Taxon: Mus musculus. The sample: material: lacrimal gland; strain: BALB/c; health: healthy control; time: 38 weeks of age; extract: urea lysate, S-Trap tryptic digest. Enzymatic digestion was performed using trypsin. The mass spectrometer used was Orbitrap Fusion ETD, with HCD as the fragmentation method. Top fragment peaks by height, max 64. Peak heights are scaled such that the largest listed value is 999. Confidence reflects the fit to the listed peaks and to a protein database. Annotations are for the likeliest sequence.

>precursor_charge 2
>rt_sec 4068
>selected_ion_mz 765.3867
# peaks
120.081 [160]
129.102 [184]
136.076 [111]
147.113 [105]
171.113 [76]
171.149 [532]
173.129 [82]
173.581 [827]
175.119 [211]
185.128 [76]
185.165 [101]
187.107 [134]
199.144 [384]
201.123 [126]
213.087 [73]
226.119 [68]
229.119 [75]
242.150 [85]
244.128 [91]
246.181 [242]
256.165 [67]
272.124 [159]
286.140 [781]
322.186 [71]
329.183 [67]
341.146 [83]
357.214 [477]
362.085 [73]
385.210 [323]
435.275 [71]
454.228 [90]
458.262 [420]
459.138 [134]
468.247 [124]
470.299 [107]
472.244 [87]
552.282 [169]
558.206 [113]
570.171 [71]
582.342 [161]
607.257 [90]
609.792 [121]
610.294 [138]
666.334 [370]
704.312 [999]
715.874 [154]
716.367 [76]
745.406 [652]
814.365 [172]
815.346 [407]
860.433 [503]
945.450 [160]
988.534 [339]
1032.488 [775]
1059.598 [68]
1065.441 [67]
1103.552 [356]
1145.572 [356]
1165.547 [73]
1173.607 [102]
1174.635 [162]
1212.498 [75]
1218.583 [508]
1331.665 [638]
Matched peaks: 129.102 y1-18; 147.113 y1; 171.113 b2; 246.181 y2; 272.124 int. GDV; 286.140 b3; 329.183 int. SIQ; 357.214 a4; 362.085 int. C(+45.99)PD; 385.210 b4; 458.262 y4; 459.138 int. PC(+45.99)PD; 558.206 int. PC(+45.99)PDV; 607.257 y5; 704.312 y6; 814.365 y7-18; 815.346 y7-17; 945.450 y8; 1032.488 y9; 1145.572 y10
Plausible peptides:
#1 LGDVISIQPC(+45.99)PDVK, 0.99
Mods: methylthio (MMTS) blocking on C10 | Elemental formula: C66H112N16O21S2 | Intensity explained: 41% | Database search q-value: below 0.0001 | Source protein: Transitional endoplasmic reticulum ATPase (Vcp, Q01853) | Location: 96-109 | Taxon: Mus musculus | Measured neutral mass: 1528.759 Da
Probably mixed in: VVLDDKDYFLFR [z=2] - 175.119 y1; 199.144 b2; 322.186 y2; 435.275 y3; 582.342 y4; 745.406 y5; 860.433 y6; 1103.552 y8; 1218.583 y9; 1331.665 y10